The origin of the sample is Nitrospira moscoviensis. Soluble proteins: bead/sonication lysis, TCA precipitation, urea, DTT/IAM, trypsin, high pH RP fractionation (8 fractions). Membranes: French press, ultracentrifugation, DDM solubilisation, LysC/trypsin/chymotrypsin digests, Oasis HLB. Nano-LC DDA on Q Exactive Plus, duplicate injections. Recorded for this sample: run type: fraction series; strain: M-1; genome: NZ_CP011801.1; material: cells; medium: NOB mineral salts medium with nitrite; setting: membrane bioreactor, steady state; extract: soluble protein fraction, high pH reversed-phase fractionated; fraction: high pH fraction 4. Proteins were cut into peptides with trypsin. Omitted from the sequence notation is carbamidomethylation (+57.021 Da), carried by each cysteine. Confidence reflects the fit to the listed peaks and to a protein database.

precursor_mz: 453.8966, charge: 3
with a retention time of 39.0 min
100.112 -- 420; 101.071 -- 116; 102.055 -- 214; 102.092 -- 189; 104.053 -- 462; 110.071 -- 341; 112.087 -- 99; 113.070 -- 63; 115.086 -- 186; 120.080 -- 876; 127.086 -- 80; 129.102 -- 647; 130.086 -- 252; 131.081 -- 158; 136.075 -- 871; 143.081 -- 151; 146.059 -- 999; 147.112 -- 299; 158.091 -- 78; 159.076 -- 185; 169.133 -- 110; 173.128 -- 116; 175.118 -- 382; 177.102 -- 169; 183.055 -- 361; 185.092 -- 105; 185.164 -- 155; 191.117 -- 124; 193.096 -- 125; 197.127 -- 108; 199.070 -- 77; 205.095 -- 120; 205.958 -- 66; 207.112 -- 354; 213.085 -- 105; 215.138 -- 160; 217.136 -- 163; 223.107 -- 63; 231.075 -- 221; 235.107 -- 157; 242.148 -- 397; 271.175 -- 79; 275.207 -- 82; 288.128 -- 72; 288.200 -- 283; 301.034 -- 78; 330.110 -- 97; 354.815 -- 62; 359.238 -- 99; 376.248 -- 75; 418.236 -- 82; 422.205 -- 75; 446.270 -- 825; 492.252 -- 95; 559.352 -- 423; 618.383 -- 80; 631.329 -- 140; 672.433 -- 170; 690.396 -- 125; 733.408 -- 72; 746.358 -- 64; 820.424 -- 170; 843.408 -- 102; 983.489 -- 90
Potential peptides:
* TGFAYSDELTKK (prob. 0.99)
Mods: none | Formula: C61H94N14O21 | Protein: Putative peptidase (tldD, A0A0K2GAC9) | Position in protein: 90-101 | Protein's organism: Nitrospira moscoviensis | Neutral mass: 1358.668 Da | Residues whose order the peaks leave open: T1-G2, F3-A4, Y5-S6, E8-T10
Peak annotations: 120.08 [immonium F], 136.08 [immonium Y], 129.10 [y1-18], 147.11 [y1], 130.09 [y1-17], 102.06 [immonium E], 159.08 [b2], 131.08 [a2], 492.25 [y8^2], 983.49 [y8], 275.21 [y2], 618.38 [y5], 733.41 [y6]